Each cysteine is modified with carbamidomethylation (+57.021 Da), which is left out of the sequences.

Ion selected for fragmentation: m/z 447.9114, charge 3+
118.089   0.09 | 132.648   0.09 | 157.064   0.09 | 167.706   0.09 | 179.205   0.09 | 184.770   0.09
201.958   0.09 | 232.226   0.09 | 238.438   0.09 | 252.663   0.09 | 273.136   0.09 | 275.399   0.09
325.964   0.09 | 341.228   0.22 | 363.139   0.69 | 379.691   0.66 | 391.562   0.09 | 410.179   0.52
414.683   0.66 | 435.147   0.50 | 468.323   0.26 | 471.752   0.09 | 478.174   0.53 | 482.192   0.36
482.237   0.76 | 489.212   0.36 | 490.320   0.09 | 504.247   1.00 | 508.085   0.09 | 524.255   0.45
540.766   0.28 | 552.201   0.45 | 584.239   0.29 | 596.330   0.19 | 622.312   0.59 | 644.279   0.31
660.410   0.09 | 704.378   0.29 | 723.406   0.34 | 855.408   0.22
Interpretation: LAREPHRYSGR - 0.90
Modified residues: none; Calculated mass: 1340.7062 Da; Precursor mass error: +4.6 ppm; Matched intensity: 19%; Bond coverage: 3 of 10; Residues the ladder does not order: L1-R3, E4-H6, Y8-R11
Fragment assignments:
- 341.23: b3
- 379.69: y6-NH3++
- 482.24: y4
- 704.38: b6
- 855.41: y7-NH3

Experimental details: Enzyme used for proteolysis: trypsin.